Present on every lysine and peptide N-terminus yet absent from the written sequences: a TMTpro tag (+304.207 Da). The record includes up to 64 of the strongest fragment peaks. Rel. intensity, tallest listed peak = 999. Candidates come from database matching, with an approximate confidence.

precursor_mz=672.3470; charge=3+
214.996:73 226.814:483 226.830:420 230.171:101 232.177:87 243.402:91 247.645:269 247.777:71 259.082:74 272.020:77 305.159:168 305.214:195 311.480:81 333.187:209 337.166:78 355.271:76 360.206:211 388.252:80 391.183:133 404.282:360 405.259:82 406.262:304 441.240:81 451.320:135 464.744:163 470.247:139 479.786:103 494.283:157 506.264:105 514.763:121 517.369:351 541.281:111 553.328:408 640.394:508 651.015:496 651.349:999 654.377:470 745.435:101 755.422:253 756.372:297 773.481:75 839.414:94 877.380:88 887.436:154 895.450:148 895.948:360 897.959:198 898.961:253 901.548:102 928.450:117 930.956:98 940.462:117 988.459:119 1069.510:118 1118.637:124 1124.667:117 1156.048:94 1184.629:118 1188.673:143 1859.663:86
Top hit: VIQQQGVSM[Oxidation]DDYRR (fairly confident, 90%)
Mods: oxidation on M9 | Precursor mass error: -1.7 ppm | Bond coverage: 6 of 13 | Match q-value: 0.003 | Protein: Survival protein SurA (surA, Q6MRQ7)
Ion assignments:
y3 2+ 247.645
y4 2+ 305.159
intact tag 305.214
b1 404.282
y3 494.283
b2 517.369
precursor-CH4SO 3+ 651.015
precursor-CH4SO 3+ iso1 651.349
b4 773.481
b5 901.548
Apparently also in the isolation window: TFTTQETM[Oxidation]TNAHSAR (3+, m/z 672.66): y3 333.187, y4 470.247, y5 541.281, b2 553.328, b3 654.377, b4 755.422, y7 756.372

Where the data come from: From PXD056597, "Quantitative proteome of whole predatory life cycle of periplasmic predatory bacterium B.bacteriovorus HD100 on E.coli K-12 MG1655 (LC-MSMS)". Sample organism: Bdellovibrio bacteriovorus HD100. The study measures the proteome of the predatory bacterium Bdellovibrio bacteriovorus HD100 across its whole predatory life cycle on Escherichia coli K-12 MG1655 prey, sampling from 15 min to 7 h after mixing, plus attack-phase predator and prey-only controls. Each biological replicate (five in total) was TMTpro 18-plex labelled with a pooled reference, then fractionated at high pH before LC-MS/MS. The sample: strain: HD100 and K-12 MG1655; material: cell pellet; genotype: wild type; medium: Ca/HEPES buffer. Peptides were produced with trypsin as the protease. Data were collected on Orbitrap Fusion Lumos.